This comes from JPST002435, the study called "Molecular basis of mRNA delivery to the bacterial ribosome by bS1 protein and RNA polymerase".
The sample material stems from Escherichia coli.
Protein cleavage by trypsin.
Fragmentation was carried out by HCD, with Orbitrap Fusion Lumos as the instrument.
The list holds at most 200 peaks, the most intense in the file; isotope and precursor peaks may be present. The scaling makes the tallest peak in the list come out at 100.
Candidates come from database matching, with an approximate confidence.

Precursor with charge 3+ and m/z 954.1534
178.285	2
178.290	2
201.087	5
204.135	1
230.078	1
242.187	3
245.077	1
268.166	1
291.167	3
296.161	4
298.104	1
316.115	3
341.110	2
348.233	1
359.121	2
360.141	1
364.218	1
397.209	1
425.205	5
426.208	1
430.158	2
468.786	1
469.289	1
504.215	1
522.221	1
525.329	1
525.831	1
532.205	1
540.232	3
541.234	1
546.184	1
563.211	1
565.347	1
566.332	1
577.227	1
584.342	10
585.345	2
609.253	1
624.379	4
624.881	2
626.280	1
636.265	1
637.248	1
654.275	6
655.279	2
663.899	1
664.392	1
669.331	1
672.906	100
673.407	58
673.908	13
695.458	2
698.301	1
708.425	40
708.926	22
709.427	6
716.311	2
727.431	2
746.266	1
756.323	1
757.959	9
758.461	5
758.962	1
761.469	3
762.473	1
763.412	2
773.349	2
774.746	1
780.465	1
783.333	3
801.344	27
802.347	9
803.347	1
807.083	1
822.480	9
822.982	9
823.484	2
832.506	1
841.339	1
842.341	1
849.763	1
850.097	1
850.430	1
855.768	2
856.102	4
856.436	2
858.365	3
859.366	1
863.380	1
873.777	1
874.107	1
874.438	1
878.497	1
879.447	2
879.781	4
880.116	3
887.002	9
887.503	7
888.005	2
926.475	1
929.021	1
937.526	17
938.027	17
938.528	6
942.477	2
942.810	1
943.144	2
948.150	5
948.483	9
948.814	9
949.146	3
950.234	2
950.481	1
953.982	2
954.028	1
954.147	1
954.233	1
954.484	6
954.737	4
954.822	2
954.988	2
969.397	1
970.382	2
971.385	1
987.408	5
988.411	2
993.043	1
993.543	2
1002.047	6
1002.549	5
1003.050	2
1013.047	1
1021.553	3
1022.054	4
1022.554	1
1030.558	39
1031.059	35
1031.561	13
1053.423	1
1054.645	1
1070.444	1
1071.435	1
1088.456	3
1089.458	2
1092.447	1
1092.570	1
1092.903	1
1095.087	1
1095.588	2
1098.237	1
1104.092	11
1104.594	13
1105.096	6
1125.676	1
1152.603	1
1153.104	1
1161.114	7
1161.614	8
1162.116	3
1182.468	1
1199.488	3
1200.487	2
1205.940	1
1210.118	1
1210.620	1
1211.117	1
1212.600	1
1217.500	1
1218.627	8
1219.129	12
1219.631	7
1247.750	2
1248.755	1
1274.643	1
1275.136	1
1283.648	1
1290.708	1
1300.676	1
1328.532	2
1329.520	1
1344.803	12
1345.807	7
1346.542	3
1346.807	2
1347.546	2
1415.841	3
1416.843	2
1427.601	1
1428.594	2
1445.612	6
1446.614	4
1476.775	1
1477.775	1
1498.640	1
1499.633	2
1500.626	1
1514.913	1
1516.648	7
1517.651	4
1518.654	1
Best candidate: [Gln->pyro-Glu]-QLAEDNFGETEEVAPPTLRPVPPVSGK, 0.99
Mods: cyclisation to pyroglutamate on the N-terminus | Elemental formula: C127H198N32O43 | Error: +3.3 ppm | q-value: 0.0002 | From protein: PEP-dependent dihydroxyacetone kinase, phosphoryl donor subunit DhaM (dhaM, P37349) | Location: 233-259 | Protein's organism: Escherichia coli | Measured neutral mass: 2859.438 Da
Fragment assignments: y2 (204.135), y3 (291.167), y6 (584.342), y8 (780.465), y9^2 (468.786), y10^2 (525.329), y12 (1247.750), y12^2 (624.379), y13 (1344.803), y13^2 (672.906), y14 (1415.841), y14^2 (708.425), y15 (1514.913), y15^2 (757.959), y16^2 (822.480), y17^2 (887.002), y18^2 (937.526), y19^2 (1002.047), y20^2 (1030.558), y21^2 (1104.092), y22^2 (1161.114), y23^2 (1218.627), y24^3 (855.768), y25^3 (879.447), b3 (296.161), b4 (425.205), b5 (540.232), b6 (654.275), b7 (801.344), b8 (858.365), b9 (987.408), b10 (1088.456), b11 (1217.500), b12 (1346.542), b13 (1445.612), b14 (1516.648), y6-H2O (566.332), y13-H2O^2 (663.899), y13-NH3^2 (664.392), y17-NH3^2 (878.497), y18-NH3^2 (929.021), y19-H2O^2 (993.043), y19-NH3^2 (993.543), y20-H2O^2 (1021.553), y21-H2O^2 (1095.087), y22-NH3^2 (1152.603), y23-NH3^2 (1210.118), y24-NH3^2 (1274.643), b5-H2O (522.221), b6-H2O (636.265), b6-NH3 (637.248), b7-H2O (783.333), b8-NH3 (841.339), b9-H2O (969.397), b9-NH3 (970.382), b10-H2O (1070.444), b11-H2O (1199.488), b12-H2O (1328.532), b13-H2O (1427.601), b13-NH3 (1428.594), b14-H2O (1498.640), b14-NH3 (1499.633), a3 (268.166), a4 (397.209), a6 (626.280), a7 (773.349), prec-H2O^3 (948.150), prec^3 (954.147), internal AE (201.087), internal DN (230.078), internal ED (245.077), internal AED-H2O (298.104), internal AED (316.115), internal EDN-H2O (341.110), internal EDN (359.121), internal ETE (360.141), internal AEDN (430.158), internal PPTLR (565.347), b4 13C (426.208), y9^2 13C (469.289), y10^2 13C (525.831), b5 13C (541.234), y6 13C (585.345), y12^2 13C (624.881), b6 13C (655.279), y13^2 13C (673.407), y13^2 13C2 (673.908), y14^2 13C (708.926), y14^2 13C2 (709.427), y15^2 13C (758.461), y15^2 13C2 (758.962), b7 13C (802.347), b7 13C2 (803.347), y16^2 13C (822.982), y16^2 13C2 (823.484), b8-NH3 13C (842.341), y24^3 13C (856.102), y24^3 13C2 (856.436), b8 13C (859.366), y25^3 13C (879.781), y25^3 13C2 (880.116), y17^2 13C (887.503), y17^2 13C2 (888.005), y18^2 13C (938.027), y18^2 13C2 (938.528), prec-H2O^3 13C (948.483), prec-H2O^3 13C2 (948.814), prec-H2O^3 13C3 (949.146), b9-NH3 13C (971.385), b9 13C (988.411), y19^2 13C (1002.549), y19^2 13C2 (1003.050), y20-H2O^2 13C (1022.054), y20-H2O^2 13C2 (1022.554), y20^2 13C (1031.059), y20^2 13C2 (1031.561), b10 13C (1089.458), y21-H2O^2 13C (1095.588), y21^2 13C (1104.594), y21^2 13C2 (1105.096), y22-NH3^2 13C (1153.104), y22^2 13C (1161.614), y22^2 13C2 (1162.116), b11-H2O 13C (1200.487), y23-NH3^2 13C (1210.620), y23-NH3^2 13C2 (1211.117), y23^2 13C (1219.129), y23^2 13C2 (1219.631), y12 13C (1248.755), y24-NH3^2 13C (1275.136), y13 13C (1345.807), y13 13C2 (1346.807), b12 13C (1347.546), y14 13C (1416.843), b13 13C (1446.614), b14-NH3 13C (1500.626), b14 13C (1517.651), b14 13C2 (1518.654)